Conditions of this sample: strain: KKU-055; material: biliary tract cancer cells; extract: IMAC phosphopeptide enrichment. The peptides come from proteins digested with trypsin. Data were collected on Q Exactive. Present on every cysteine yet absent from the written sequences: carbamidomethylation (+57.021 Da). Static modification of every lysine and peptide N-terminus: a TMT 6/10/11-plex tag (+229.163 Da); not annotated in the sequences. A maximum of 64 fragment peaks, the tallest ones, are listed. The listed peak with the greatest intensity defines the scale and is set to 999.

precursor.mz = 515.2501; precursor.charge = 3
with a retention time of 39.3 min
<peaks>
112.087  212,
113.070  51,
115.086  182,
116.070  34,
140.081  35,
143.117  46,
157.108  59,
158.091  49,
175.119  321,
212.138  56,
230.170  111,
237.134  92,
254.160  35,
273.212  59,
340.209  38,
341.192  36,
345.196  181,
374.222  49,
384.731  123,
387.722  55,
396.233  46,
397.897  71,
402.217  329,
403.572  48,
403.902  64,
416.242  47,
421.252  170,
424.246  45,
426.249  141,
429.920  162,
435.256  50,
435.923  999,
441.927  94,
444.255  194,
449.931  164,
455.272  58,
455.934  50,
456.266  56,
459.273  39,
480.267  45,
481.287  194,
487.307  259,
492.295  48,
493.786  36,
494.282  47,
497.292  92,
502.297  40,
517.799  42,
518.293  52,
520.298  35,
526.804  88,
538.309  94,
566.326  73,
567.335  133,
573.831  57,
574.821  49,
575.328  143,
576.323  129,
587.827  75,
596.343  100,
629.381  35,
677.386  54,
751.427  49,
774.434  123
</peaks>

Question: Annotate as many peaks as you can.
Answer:
175.119 y1
345.196 b1
402.217 b2
384.731 b5²⁺
157.108 y1-H2O
158.091 y1-NH3
497.292 b3-H2O
751.427 b5-NH3
426.249 b6-H3PO4²⁺
374.222 a2
487.307 a3
112.087 imm. R-NH3
230.170 tag ion

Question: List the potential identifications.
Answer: DGLPRT(+79.97)PS(+79.97)RR (prob. 0.98)

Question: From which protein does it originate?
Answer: Serine/arginine repetitive matrix protein 2 (SRRM2, Q9UQ35), residues 1429 to 1438.

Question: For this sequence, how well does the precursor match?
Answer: m/z calculated: 515.2497. Resulting error: +0.8 ppm.